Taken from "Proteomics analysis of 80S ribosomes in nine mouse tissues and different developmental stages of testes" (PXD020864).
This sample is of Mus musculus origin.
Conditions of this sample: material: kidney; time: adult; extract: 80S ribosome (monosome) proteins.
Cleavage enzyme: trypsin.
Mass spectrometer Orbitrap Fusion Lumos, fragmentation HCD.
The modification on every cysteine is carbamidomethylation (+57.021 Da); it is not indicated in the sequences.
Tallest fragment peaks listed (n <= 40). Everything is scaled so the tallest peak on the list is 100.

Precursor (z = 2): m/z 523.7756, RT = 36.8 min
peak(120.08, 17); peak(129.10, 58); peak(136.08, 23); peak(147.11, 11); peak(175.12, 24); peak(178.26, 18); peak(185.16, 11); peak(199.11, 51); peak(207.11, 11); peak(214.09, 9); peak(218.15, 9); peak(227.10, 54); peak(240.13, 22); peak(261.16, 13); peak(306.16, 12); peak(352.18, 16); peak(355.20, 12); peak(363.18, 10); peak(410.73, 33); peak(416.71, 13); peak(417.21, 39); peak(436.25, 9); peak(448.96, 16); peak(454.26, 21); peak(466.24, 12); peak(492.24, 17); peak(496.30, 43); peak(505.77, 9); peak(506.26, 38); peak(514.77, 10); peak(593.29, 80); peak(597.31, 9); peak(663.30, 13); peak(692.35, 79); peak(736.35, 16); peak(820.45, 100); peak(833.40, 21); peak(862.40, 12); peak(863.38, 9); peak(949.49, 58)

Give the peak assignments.
175.12 -> y1; 199.11 -> a2; 227.10 -> b2; 306.16 -> y2; 355.20 -> b3; 410.73 -> y6++; 436.25 -> b4-H2O; 454.26 -> b4; 466.24 -> y7-H2O++; 492.24 -> y3; 514.77 -> precursor-H2O++; 593.29 -> y4; 692.35 -> y5; 820.45 -> y6; 949.49 -> y7

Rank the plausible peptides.
PEKVTWMR (confidence 99%)